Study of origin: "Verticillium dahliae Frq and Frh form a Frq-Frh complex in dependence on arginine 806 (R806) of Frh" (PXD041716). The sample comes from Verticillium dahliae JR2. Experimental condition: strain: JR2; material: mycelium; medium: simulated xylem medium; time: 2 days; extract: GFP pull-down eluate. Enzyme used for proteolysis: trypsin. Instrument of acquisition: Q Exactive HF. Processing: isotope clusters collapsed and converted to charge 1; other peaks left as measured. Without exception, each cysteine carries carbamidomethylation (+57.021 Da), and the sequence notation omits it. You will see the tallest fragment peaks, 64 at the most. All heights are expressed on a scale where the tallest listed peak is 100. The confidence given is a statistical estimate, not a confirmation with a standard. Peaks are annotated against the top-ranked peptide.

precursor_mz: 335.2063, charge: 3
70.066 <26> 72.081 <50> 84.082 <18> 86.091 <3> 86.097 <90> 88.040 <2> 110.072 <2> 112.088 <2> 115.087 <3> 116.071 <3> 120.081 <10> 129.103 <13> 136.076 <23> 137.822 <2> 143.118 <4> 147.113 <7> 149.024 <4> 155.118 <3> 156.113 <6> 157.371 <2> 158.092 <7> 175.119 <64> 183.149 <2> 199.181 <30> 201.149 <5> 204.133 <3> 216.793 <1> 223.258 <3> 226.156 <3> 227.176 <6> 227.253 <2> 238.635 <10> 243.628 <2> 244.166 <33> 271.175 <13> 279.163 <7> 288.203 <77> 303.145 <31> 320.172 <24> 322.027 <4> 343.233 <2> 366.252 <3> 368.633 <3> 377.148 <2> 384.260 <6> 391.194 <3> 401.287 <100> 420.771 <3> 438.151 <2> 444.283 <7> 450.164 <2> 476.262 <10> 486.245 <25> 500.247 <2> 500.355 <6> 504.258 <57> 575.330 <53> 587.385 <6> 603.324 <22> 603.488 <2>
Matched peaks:
401.287	y3
86.097	immonium L/I
288.203	y2
175.119	y1
504.258	b4
575.330	a5
72.081	immonium V
303.145	b2-NH3
199.181	int. LL-CO
70.066	immonium P
486.245	b4-H2O
320.172	b2
136.076	immonium Y
603.324	b5
271.175	y2-NH3
476.262	a4
158.092	y1-NH3
587.385	y5
227.176	int. LL
500.355	y4
384.260	y3-NH3
201.149	y3++
420.771	y7++
243.628	b4-H2O++
112.088	immonium R-NH3
Suggested sequence: YRPSVLLR
P(correct): 99%
Runners-up: none
Mods: none
Formula: C46H78N14O11
Theoretical neutral mass: 1002.5974 Da
Intensity explained: 81%
Neutral mass: 1002.597 Da
Order not shown by the fragments: none